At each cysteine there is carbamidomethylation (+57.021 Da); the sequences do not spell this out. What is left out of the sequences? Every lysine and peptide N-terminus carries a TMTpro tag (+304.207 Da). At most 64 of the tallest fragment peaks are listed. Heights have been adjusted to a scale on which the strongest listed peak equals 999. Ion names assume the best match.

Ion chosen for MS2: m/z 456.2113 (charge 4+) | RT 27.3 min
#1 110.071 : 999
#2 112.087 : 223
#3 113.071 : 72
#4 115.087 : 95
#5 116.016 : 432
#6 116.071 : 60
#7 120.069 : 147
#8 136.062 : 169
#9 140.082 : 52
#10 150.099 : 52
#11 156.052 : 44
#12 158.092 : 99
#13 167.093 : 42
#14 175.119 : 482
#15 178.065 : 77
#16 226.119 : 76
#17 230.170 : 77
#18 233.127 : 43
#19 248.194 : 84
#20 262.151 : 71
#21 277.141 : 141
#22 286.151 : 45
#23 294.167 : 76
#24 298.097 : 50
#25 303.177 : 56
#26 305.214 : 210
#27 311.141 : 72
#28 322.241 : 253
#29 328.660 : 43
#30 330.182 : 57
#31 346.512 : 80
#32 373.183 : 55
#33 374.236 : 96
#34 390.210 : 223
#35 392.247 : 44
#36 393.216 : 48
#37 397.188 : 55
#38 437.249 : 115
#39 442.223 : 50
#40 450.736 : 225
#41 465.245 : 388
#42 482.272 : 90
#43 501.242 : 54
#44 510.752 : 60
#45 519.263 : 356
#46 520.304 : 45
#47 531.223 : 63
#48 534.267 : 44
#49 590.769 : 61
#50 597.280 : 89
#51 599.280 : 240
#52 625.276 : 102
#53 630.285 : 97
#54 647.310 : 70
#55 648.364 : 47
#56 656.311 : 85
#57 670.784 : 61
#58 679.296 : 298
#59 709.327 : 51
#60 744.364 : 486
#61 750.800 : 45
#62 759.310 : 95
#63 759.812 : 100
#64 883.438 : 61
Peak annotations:
| m/z | ion |
|---|---|
| 175.119 | y1+ +R |
| 303.177 | y2+ +Q |
| 390.210 | y3+ +S |
| 647.310 | y5+ +QE |
| 744.364 | y6+ +P |
| 450.736 | y7++ +R |
| 519.263 | y8++ +H |
| 346.512 | y8+++ |
| 599.280 | y9++ +C |
| 679.296 | y10++ +C |
| 465.245 | b1+ +C |
| 625.276 | b2+ +C |
| 158.092 | y1-NH3+ |
| 286.151 | y2-NH3+ |
| 373.183 | y3-NH3+ |
| 501.242 | y4-H2O+ |
| 630.285 | y5-NH3+ |
| 883.438 | y7-NH3+ |
| 442.223 | y7-NH3++ |
| 510.752 | y8-NH3++ |
| 590.769 | y9-NH3++ |
| 670.784 | y10-NH3++ |
| 531.223 | b5-NH3++ |
| 437.249 | a1+ |
| 597.280 | a2+ |
| 226.119 | internal PQ |
| 294.167 | internal HR |
| 298.097 | internal CH |
| 110.071 | imm(H) |
| 112.087 | imm(R-NH3) |
| 305.214 | cleaved tag |
Putative peptide: CCCHRPQESQR
Chance of being right: 99%
Close rivals: none
Modified residues: only the fixed ones
Calculated mass: 1820.8153 Da
Share of listed intensity explained: 65%
Backbone bonds with an ion: 9 of 10
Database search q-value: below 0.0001
Observed mass: 1820.816 Da

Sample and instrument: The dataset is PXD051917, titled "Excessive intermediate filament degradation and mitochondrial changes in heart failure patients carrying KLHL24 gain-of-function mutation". The analysed material came from Homo sapiens. The protein sample was treated with trypsin for digestion. Measured on Orbitrap Exploris 480 (HCD).